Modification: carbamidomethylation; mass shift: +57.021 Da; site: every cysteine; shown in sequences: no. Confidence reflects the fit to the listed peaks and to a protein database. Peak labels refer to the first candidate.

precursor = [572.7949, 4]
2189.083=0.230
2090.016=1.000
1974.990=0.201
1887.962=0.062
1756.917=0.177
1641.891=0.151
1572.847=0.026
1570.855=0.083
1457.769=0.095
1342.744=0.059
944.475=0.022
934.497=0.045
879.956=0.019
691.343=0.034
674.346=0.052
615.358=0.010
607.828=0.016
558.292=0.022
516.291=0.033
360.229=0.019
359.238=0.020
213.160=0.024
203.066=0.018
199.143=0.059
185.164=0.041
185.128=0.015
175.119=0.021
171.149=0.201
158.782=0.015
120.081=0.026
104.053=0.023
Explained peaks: y1 +R 175.119, y3 +AL 359.238, y9++ 558.292, y10++ +V 607.828, y11 +K 1342.744, y12 +D 1457.769, y13 +L 1570.855, y14 +A 1641.891, y15 +D 1756.917, y16 +M 1887.962, y16++ 944.475, y17 +S 1974.990, y18 +D 2090.016, y19 +V 2189.083, b2 +VV 199.143, a2 171.149, internal-AL 185.128, internal-DS 203.066, Imm-M 104.053
Call: VVDSMDALDKVVQEREDALR, probability 99%
Modifications: none; Formula: C95H162N28O35S; Monoisotopic mass: 2287.1478 Da; Backbone bonds with an ion: 13 of 19; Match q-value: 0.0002; Organism: Homo sapiens; Residues whose order the peaks leave open: V12-D17, A18-L19

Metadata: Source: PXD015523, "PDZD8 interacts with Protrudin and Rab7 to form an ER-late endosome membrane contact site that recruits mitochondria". The sample comes from Homo sapiens. Experimental condition: strain: HCT116; material: cells; treatment: DSP crosslinking; extract: immunoprecipitation, on-bead tryptic digest. Peptides were produced with trypsin as the protease. Instrument for these spectra: Q Exactive Plus. Peaks come from MaxQuant's processed lists, in which most multiply charged fragments are given as 1+.